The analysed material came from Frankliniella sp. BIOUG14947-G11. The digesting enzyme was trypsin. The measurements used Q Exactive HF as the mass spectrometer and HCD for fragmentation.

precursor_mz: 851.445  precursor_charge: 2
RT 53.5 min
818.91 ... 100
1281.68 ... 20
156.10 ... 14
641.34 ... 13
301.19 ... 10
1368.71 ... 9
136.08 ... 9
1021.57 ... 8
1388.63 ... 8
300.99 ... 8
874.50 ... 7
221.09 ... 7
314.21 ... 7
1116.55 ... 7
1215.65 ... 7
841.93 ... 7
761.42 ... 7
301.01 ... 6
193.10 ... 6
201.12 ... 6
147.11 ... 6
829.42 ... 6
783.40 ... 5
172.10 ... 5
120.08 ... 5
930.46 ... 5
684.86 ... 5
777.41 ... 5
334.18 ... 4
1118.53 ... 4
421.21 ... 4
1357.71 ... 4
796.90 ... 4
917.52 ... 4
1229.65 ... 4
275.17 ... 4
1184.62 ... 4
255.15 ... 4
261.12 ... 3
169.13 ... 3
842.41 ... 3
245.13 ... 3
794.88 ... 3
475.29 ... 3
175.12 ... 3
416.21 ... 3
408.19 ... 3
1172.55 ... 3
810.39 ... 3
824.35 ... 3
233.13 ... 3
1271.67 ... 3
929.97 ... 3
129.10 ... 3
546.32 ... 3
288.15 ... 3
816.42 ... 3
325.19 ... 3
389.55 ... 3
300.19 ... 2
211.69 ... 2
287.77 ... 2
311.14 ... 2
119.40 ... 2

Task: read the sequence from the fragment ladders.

From precursor m/z 851.445 and charge 2+, the neutral mass comes to 1700.875 Da.

y-ion series, C-terminus onward, starting at 19.018 (water plus a proton):
y1 147.11: +128.09 = K
y(n) 275.17: +128.06 = a gap, perhaps Q, or A + G
y(n) 475.29: +200.12 = a gap, perhaps L/I + S, or T + V
y(n) 546.32: +71.03 = A
y(n) 761.42: +215.10 = a gap, perhaps N + T, or Q + S
y(n) 874.50: +113.08 = L/I
y(n) 1021.57: +147.07 = F
y(n) 1184.62: +163.05 = Y
y(n) 1281.68: +97.06 = P
y(n) 1368.71: +87.03 = S
Whole peptide (MH+) minus the last y ion: 333.17 = a stretch of undetermined residues

b series, N-terminal residue first, counted from a proton (1.007):
b2 221.09: +220.08 = a gap, perhaps G + Y
b3 334.18: +113.09 = L/I
b4 421.21: +87.03 = S

Putting the steps together: (220.08 Da)LSPYFL(215.10 Da)A(200.12 Da)(128.06 Da)K. This is not a full sequence. L stands for leucine or isoleucine, which have the same mass.

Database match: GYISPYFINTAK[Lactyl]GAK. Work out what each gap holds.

220.08 Da is GY, whose residues add up to 220.085.
215.10 Da is NT, whose residues add up to 215.091.
200.12 Da is K[Lactyl], whose residues add up to 200.116.
128.06 Da is GA, whose residues add up to 128.059.
Total: 1700.877 Da calculated, 1700.875 Da from the precursor.

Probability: 0.90
Annotated peaks: 120.08: imm(F), 129.10: y1-H2O, 136.08: imm(Y), 147.11: y1, 193.10: a2, 201.12: y2-NH3, 221.09: b2, 275.17: y3, 334.18: b3, 408.19: internal PYF, 421.21: b4, 475.29: y4, 546.32: y5, 641.34: y11(2+), 684.86: y12(2+), 761.42: y7, 874.50: y8, 1021.57: y9, 1184.62: y10, 1281.68: y11, 1368.71: y12